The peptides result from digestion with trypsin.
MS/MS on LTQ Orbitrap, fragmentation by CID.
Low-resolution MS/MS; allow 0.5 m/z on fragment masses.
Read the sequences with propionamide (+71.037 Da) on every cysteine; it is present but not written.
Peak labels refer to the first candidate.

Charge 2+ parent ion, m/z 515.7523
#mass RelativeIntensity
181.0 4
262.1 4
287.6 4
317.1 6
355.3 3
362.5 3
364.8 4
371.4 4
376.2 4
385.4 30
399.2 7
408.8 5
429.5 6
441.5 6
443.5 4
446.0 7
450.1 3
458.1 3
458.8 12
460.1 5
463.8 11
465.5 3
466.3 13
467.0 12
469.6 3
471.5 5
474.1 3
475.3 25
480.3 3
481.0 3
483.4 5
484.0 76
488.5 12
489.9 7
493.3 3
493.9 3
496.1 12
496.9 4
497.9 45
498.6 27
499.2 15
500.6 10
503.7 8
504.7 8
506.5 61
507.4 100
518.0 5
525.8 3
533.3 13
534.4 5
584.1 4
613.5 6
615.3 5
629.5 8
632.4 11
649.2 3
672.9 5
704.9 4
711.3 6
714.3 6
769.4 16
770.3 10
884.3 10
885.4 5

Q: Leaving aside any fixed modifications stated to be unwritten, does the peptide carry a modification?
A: Yes, modified as follows: oxidation on M2.

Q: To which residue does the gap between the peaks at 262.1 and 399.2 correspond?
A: That is a gap of 137.1, so it matches histidine (H) (residue mass 137.1).

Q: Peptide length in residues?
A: Residues: 9.

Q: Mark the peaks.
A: y5 = 533.3 | y6 = 632.4 | y7 = 769.4 | y7++ = 385.4 | y8++ = 458.8 | b2 = 262.1 | b3 = 399.2 | b4 = 497.9 | b6 = 714.3 | b8 = 884.3 | y6-NH3 = 615.3 | b4-H2O = 480.3 | parent-H2O++ = 506.5 | y5 iso1 = 534.4 | y7 iso1 = 770.3 | b8 iso1 = 885.4

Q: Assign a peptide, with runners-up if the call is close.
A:
  NM[+15.9949]HVSEGLK: near certain

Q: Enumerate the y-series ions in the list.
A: y5, y6, y7 and y8.